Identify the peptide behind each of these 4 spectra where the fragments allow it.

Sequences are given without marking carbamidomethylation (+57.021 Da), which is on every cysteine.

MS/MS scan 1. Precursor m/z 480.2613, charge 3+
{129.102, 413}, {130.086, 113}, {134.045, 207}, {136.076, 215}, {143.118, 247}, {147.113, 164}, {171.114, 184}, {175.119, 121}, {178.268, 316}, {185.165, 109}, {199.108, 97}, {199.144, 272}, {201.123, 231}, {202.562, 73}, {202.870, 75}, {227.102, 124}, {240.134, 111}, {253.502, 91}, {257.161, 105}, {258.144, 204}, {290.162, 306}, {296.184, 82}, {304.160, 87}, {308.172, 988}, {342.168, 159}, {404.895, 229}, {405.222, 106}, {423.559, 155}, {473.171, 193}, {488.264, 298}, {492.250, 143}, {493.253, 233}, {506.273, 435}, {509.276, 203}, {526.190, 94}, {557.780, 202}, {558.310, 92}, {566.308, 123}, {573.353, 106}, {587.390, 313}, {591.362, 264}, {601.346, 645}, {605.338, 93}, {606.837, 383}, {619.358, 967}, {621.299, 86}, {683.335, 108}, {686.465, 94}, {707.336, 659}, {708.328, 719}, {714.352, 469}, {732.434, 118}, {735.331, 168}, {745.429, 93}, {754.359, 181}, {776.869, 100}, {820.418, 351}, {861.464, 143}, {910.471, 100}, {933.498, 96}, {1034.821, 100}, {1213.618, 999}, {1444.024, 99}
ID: GIHPTIIS(-18.01)ESFQK
Est. probability: 0.45
Runners-up: GIHPTIISE(-18.01)SFQK, 0.40
Peaks accounted for (first sequence): y1 +K 147.11, y4 +SFQ 509.28, y6 +S(-18.01)E 707.34, y7 +I 820.42, y8 +I 933.50, y10^2+ +PT 566.31, y11^3+ +H 423.56, b2 +GI 171.11, b3 +H 308.17, b4 +P 405.22, b5 +T 506.27, b6 +I 619.36, b7 +I 732.43, y1-H2O 129.10, y1-NH3 130.09, y2-H2O 257.16, y2-NH3 258.14, y4-NH3 492.25, y5-NH3 621.30, b3-H2O 290.16, b5-H2O 488.26, b6-H2O 601.35, a2 143.12, a6 591.36, internal-PT 199.11

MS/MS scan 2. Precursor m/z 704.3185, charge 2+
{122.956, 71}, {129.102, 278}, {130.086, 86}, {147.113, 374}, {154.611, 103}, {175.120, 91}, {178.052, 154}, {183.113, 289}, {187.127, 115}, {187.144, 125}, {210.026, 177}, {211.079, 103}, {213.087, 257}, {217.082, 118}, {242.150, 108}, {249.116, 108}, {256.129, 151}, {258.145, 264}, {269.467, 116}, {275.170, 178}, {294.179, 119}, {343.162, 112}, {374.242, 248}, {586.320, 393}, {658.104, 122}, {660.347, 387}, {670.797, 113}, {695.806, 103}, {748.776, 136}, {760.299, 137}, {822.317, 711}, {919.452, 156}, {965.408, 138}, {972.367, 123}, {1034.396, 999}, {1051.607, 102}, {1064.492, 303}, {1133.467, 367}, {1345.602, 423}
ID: MID(-18.01)M(+15.99)GFEPDVQK
Est. probability: 0.35
Runners-up: -
Peaks accounted for: y1 +K 147.11, y2 +Q 275.17, y3 +V 374.24, y5 +PD 586.32, y8 +GFE 919.45, b7 822.32, b9 +PD 1034.40, b10 +V 1133.47, y1-H2O 129.10, y1-NH3 130.09, y2-NH3 258.15, precursor-NH3^2+ 695.81, internal-PD 213.09, internal-DVQ 343.16

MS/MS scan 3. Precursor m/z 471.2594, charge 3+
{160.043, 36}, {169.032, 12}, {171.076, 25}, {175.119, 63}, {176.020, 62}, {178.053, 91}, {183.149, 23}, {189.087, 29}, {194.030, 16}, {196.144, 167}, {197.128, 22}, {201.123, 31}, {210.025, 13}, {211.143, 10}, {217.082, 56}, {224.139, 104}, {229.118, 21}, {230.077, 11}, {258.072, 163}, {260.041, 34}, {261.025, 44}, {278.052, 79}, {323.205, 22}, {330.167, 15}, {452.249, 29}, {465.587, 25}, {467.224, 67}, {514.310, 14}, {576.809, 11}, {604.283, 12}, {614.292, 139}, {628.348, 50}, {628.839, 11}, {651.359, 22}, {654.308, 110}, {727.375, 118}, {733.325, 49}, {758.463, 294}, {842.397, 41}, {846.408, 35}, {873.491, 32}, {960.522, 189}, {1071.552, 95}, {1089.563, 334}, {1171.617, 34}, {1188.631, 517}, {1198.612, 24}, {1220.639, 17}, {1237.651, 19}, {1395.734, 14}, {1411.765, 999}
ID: none found

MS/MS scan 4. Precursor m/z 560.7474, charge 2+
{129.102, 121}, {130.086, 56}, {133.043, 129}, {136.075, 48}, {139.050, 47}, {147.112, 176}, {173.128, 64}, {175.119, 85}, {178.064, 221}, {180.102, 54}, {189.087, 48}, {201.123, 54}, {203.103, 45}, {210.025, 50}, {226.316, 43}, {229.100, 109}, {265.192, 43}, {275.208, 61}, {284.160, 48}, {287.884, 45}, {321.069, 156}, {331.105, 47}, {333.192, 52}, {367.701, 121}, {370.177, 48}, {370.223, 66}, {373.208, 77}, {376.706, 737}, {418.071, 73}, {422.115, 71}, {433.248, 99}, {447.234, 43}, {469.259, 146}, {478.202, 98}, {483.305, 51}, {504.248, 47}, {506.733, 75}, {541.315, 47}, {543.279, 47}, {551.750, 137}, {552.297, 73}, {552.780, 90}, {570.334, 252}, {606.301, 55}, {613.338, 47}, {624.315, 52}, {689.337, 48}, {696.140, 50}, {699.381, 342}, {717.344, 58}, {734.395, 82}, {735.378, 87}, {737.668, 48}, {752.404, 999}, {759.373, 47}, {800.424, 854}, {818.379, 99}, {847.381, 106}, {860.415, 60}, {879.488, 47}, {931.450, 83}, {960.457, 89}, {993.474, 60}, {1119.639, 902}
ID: unassigned

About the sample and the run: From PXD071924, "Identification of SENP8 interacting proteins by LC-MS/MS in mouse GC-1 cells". Biological source: Mus musculus. Anti-Flag immunoprecipitation from transfected GC-1 cell lysates, SDS-PAGE, in-gel reduction, alkylation and tryptic digestion, C18 StageTip cleanup; nanoLC (Easy-nLC 1200) on Orbitrap Fusion Lumos, data-dependent HCD, label-free quantification. Protease for the digest: trypsin. The mass spectrometer was Orbitrap Fusion Lumos. Note that fragments of known charge are reported as if singly charged.